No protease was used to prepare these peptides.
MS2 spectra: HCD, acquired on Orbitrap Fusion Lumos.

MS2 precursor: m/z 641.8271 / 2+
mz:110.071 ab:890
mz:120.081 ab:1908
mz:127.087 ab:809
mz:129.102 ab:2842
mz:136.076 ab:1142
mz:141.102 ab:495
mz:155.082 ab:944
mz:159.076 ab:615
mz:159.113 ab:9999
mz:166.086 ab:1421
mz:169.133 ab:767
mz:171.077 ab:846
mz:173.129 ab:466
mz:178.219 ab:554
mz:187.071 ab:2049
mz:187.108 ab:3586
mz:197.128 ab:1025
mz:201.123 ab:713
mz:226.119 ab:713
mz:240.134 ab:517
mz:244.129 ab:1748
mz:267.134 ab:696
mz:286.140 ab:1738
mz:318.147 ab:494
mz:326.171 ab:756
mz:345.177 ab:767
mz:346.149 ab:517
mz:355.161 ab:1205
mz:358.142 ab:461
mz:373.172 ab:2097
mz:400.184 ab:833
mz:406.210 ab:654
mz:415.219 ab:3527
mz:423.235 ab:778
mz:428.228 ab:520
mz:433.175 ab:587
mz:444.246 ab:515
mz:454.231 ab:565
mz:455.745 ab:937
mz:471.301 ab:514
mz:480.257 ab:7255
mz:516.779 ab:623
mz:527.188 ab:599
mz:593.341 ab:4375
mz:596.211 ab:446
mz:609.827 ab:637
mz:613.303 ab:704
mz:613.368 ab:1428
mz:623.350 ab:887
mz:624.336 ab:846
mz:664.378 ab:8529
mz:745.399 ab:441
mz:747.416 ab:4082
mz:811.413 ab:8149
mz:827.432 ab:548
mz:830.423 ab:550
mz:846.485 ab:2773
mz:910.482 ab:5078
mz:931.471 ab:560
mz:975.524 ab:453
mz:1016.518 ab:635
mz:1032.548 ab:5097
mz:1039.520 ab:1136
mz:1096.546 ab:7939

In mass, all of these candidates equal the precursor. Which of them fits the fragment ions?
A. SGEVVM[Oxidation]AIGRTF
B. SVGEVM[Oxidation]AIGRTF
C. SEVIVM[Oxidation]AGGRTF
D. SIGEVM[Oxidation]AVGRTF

Option B.

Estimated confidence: 99%
Matched peaks: immonium F 120.081, internal-GE-CO 159.076, a2 159.113, y1 166.086, internal-GE 187.071, b2 187.108, b3-H2O 226.119, b3 244.129, y2 267.134, internal-VGE 286.140, internal-VM[Oxidation]A 318.147, a4 345.177, b4-H2O 355.161, b4 373.172, y7 2+ 406.210, y3 423.235, internal-GEVM[Oxidation] 433.175, b5-H2O 454.231, y8 2+ 455.745, y4 480.257, y5 593.341, parent-CH4SO 2+ 609.827, y6 664.378, y7-CH4SO 747.416, y7 811.413, y8-CH4SO 846.485, y8 910.482, y9-CH4SO 975.524, b10 1016.518, y10-CH4SO 1032.548, y9 1039.520, y10 1096.546